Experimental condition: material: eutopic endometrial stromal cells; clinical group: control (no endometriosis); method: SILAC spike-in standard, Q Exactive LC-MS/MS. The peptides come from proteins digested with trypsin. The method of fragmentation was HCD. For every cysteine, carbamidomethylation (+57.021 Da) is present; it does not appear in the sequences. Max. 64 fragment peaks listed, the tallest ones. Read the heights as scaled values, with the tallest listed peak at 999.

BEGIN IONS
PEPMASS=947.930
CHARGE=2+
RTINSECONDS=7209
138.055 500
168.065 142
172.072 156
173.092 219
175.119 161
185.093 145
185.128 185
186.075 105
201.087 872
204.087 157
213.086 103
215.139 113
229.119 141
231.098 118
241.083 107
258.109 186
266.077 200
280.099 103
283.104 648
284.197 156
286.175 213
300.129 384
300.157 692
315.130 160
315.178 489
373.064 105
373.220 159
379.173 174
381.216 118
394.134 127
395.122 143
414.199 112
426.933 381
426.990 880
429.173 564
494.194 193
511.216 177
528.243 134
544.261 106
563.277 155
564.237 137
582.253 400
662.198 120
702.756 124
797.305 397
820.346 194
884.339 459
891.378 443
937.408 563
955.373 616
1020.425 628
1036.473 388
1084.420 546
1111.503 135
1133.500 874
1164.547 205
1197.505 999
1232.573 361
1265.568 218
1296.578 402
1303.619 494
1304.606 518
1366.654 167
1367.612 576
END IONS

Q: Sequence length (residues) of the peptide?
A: The peptide has 18 residues.

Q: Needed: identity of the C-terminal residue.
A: Arginine, i.e. R.

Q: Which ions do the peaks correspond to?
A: 175.119 is y1 +R | 379.173 is y3 +M(ox)G | 494.194 is y4 +D | 797.305 is y7 +SSE | 884.339 is y8 +S | 955.373 is y9 +A | 1084.420 is y10 +E | 1197.505 is y11 +L | 1296.578 is y12 +V | 1367.612 is y13 +A | 172.072 is b2 +NG | 300.129 is b3 +Q | 429.173 is b4 +E | 528.243 is b5 +V | 315.178 is y3-CH4SO | 820.346 is y8-CH4SO | 891.378 is y9-CH4SO | 1020.425 is y10-CH4SO | 1133.500 is y11-CH4SO | 1232.573 is y12-CH4SO | 1303.619 is y13-CH4SO | 283.104 is b3-NH3 | 511.216 is b5-NH3 | 582.253 is b6-NH3 | 284.197 is int. AVL | 300.157 is int. EVA | 315.130 is int. GQE | 414.199 is int. GQEV

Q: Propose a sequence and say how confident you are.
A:
- NGQEVAVLEASSSEDM(ox)GR (prob. 99%)

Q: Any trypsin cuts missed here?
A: There are none.

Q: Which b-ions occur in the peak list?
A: b2, b3, b4 and b5.

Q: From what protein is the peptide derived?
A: Actin filament-associated protein 1 (AFAP1, Q8N556), residues 414 to 431.